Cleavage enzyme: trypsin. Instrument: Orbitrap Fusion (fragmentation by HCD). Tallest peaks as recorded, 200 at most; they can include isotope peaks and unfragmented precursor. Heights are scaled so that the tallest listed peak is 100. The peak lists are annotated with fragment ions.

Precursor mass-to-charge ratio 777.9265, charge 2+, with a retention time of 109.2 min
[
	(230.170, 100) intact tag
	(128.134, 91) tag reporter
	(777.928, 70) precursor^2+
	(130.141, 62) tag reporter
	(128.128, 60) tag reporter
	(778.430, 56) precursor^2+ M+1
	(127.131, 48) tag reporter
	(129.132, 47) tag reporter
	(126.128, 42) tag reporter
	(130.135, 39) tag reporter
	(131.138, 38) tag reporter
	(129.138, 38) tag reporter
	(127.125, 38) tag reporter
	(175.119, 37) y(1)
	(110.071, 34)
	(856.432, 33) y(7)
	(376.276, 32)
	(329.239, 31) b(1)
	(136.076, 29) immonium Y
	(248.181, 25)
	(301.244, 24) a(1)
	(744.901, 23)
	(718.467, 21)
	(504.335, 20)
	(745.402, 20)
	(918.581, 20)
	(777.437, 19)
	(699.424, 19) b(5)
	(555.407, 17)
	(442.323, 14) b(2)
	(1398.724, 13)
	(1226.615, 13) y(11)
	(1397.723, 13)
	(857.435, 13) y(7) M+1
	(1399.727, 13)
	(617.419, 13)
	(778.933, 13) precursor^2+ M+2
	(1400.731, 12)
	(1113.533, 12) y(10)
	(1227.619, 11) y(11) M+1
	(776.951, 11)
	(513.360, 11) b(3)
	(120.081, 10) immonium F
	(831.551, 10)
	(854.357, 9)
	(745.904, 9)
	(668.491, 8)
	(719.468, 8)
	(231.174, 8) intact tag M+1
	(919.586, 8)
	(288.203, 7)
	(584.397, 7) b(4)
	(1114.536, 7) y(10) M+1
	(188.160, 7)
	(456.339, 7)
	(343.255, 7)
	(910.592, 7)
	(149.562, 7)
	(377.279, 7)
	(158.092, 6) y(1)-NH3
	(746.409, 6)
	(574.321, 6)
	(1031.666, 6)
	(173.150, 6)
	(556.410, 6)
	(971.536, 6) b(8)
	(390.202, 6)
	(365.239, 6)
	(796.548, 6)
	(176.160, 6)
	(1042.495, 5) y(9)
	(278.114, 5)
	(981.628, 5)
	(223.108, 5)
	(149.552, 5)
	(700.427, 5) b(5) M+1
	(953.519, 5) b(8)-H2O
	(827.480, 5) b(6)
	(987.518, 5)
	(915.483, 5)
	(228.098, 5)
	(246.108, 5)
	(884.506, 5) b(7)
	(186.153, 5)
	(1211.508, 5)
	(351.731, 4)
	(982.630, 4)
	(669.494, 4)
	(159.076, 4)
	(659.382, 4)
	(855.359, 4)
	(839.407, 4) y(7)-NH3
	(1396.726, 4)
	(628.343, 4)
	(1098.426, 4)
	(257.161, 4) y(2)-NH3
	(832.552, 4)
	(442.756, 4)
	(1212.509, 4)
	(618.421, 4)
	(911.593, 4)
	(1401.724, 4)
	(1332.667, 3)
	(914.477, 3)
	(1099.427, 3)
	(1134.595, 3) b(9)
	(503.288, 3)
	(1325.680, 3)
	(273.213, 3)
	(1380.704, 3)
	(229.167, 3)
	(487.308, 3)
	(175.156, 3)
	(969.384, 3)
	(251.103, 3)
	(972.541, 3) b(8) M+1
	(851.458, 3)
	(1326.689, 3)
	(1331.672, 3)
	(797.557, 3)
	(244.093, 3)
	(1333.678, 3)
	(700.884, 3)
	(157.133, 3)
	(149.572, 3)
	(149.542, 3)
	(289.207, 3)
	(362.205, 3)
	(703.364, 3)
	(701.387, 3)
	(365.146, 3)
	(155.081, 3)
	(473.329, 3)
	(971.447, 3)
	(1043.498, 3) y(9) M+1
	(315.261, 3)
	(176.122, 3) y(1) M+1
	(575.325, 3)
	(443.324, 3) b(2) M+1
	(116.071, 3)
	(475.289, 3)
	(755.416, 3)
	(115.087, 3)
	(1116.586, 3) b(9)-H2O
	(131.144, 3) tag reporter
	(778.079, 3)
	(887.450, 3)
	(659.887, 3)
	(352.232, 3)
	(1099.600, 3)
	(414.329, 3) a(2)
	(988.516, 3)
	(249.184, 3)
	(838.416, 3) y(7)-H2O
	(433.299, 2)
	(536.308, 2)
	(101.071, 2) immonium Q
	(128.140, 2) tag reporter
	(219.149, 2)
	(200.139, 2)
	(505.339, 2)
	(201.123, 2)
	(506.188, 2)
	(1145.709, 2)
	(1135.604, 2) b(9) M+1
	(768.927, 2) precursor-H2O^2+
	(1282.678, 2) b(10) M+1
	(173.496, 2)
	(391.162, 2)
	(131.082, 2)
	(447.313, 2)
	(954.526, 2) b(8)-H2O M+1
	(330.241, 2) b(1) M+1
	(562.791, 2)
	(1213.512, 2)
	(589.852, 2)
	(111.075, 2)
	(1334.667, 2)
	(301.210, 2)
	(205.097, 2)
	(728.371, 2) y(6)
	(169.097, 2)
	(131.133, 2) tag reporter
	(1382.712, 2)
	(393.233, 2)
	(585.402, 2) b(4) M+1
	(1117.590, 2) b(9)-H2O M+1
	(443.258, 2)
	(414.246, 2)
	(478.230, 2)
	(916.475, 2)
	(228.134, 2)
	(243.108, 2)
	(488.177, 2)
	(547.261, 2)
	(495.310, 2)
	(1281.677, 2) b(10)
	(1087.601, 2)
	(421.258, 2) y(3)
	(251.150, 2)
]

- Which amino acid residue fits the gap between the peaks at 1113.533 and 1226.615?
  That is a gap of 113.082, so it matches leucine or isoleucine (L/I) (residue mass 113.084).

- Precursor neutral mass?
  Applying (m/z − 1.00728) × 2 yields 1553.838 Da.

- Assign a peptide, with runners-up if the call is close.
  (+229.16)-VLAADQGSYFVR (almost certain)

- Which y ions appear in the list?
  y1, y3, y6, y7, y9, y10 and y11.

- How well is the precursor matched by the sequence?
  Theoretical m/z = 777.9275, thus error = -1.3 ppm.

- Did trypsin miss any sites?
  No missed sites.